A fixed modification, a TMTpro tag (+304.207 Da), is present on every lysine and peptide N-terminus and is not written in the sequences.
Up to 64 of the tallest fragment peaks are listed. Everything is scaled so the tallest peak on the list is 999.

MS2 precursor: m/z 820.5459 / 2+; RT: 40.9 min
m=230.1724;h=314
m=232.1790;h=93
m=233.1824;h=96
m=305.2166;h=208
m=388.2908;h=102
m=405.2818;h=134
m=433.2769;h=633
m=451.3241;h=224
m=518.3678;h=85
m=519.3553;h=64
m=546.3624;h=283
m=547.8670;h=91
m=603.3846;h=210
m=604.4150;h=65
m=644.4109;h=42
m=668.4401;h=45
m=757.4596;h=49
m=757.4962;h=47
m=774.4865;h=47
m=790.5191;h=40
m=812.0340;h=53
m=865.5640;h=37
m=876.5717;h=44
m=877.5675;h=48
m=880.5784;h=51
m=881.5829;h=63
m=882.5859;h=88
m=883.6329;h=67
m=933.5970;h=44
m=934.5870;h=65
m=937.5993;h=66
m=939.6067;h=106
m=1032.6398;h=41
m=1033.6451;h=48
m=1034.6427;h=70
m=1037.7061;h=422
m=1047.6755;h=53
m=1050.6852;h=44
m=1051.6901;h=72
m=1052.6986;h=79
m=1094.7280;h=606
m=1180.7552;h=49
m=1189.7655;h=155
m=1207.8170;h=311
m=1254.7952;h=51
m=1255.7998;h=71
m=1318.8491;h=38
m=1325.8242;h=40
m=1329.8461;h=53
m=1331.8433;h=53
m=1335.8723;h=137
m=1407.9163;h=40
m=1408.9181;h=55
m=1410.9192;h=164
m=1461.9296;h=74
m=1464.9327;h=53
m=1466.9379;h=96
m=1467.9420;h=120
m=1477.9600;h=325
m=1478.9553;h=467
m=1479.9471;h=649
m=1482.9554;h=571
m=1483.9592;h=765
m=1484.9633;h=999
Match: QLGPGKK, 95%
Modifications: only the fixed ones | Formula: C56[13C]21H133N13[15N]6O18 | Precursor mass error: +10.4 ppm | Bonds covered: 5 of 6 | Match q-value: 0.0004 | Measured neutral mass: 1639.077 Da | Residues the ladder does not order: P4-G5
Explained peaks: 451.3241 y1, 883.6329 y2, 1037.7061 y4, 519.3553 y4^2, 1094.7280 y5, 547.8670 y5^2, 1207.8170 y6, 604.4150 y6^2, 433.2769 b1, 546.3624 b2, 603.3846 b3, 757.4596 b5, 1189.7655 b6, 405.2818 a1, 518.3678 a2, 812.0340 precursor-NH3^2, 644.4109 int(GPGK), 305.2166 tag ion

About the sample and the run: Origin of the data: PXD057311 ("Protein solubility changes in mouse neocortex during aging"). Source species: Mus musculus. Conditions of this sample: run type: fraction series; material: neocortex; fraction: basic pH fraction 30. The peptides result from digestion with trypsin. MS/MS on Orbitrap Exploris 480, fragmentation by HCD.